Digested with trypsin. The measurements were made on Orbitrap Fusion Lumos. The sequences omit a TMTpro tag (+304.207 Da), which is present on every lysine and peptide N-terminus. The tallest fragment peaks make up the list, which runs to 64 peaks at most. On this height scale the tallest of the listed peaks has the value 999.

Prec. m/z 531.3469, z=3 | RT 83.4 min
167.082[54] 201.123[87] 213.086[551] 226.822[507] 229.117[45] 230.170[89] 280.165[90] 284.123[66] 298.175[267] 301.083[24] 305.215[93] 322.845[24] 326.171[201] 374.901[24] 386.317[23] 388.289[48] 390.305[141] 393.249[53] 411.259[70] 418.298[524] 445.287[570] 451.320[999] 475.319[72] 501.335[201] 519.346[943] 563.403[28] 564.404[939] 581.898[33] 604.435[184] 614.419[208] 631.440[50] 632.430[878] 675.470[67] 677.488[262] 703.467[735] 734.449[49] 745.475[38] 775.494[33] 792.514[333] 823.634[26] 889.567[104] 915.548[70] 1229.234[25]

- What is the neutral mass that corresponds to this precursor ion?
  Result 1591.019 Da; calc: (m/z − 1.00728) × 3.

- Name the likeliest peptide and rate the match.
  LTIAPN[Deamidated]LLK
Reliability: high
Could also be: none

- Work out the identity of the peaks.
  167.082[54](?) 201.123[87](N[Deamidated]L-CO internal) 213.086[551](PN[Deamidated] internal) 226.822[507](?) 229.117[45](N[Deamidated]L internal) 230.170[89](?) 280.165[90](?) 284.123[66](APN[Deamidated] internal) 298.175[267](?) 301.083[24](?) 305.215[93](whole tag) 322.845[24](?) 326.171[201](PN[Deamidated]L internal) 374.901[24](?) 386.317[23](?) 388.289[48](?) 390.305[141](a1) 393.249[53](?) 411.259[70](?) 418.298[524](b1) 445.287[570](y5(2+)) 451.320[999](y1) 475.319[72](?) 501.335[201](b2-H2O) 519.346[943](b2) 563.403[28](?) 564.404[939](y2) 581.898[33](?) 604.435[184](a3) 614.419[208](b3-H2O) 631.440[50](?) 632.430[878](b3) 675.470[67](a4) 677.488[262](y3) 703.467[735](b4) 734.449[49](?) 745.475[38](?) 775.494[33](y4-NH3) 792.514[333](y4) 823.634[26](?) 889.567[104](y5) 915.548[70](b6) 1229.234[25](?)

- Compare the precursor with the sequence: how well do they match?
  The calculated m/z comes out at 531.3475, for an error of -1.1 ppm.